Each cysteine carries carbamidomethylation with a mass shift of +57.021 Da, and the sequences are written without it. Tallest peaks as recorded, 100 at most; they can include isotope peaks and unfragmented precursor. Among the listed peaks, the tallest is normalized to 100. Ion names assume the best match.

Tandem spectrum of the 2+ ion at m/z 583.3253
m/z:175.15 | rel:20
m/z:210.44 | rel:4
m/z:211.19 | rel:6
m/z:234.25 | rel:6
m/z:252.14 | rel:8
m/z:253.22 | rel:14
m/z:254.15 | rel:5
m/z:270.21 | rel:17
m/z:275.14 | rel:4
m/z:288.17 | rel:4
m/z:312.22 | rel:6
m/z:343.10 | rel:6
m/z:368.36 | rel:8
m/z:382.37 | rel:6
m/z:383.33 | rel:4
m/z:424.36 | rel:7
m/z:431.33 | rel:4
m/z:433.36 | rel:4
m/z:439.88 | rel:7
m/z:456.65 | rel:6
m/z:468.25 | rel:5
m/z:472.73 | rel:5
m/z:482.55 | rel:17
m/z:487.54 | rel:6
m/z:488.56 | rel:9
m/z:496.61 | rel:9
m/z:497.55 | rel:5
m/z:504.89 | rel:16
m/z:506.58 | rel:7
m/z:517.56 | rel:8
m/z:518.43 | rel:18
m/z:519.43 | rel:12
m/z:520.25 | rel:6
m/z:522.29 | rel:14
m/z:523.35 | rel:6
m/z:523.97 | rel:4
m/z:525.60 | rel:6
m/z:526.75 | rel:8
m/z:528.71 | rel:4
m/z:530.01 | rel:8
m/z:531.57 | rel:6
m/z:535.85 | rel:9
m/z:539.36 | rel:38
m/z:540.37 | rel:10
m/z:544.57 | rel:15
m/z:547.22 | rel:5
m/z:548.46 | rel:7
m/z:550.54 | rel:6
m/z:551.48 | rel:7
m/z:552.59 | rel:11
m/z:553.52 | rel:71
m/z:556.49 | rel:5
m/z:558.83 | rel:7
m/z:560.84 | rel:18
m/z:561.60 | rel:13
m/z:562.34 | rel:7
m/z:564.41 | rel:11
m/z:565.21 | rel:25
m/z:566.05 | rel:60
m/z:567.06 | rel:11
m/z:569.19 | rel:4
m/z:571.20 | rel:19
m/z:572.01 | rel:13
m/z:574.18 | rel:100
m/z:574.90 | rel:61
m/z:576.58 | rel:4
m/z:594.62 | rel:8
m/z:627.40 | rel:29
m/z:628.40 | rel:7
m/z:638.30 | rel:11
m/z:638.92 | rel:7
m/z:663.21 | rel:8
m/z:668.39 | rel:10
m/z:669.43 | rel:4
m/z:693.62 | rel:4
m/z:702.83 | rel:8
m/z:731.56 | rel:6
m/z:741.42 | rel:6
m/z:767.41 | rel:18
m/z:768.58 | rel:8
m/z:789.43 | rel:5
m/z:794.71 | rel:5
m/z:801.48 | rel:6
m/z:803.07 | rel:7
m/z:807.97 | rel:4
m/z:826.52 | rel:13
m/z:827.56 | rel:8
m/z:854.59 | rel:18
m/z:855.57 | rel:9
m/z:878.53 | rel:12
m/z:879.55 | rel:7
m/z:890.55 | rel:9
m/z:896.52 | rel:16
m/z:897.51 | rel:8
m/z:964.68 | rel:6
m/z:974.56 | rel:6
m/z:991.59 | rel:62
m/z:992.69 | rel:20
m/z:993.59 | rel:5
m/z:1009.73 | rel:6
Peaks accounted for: 175.15 y1 +R, 312.22 y2 +H, 539.36 y4 +NL, 668.39 y5 +E, 767.41 y6 +V, 896.52 y7 +E, 270.21 b2 +LR, 627.40 b5 +EVE, 741.42 b6 +N, 854.59 b7 +L, 991.59 b8 +H, 522.29 y4-NH3, 878.53 y7-H2O, 252.14 b2-H2O, 253.22 b2-NH3, 974.56 b8-NH3, 826.52 a7, 574.18 prec-H2O 2+, 523.35 y4-NH3 13C, 540.37 y4 13C, 628.40 b5 13C, 669.43 y5 13C, 768.58 y6 13C, 855.57 b7 13C, 897.51 y7 13C, 992.69 b8 13C
Sequence: LREVENLHR
Certainty: 0.99
Next best: none
Modified residues: none
Elemental formula: C49H84N18O15
Error: -0.3 ppm
Bonds covered: 7 of 8
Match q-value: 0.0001
Protein match: Flagellar attachment zone protein 1 conserved domain-containing protein (TB927.1.4310, Q4GYE7)
Neutral mass: 1164.636 Da
Stretches of unproven order: L1-R2

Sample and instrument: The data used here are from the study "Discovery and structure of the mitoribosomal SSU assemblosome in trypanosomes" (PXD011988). Sample from Trypanosoma brucei brucei TREU927. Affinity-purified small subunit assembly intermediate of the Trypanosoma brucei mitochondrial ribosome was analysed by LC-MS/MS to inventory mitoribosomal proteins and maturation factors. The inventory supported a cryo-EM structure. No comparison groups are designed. Sample conditions: strain: TREU927; material: affinity-purified mitoribosomal small subunit assembly intermediate. Proteolysis was carried out with trypsin. Measurements were performed with LTQ Orbitrap Elite as the instrument. MS2 resolution: low (0.5 m/z tolerance).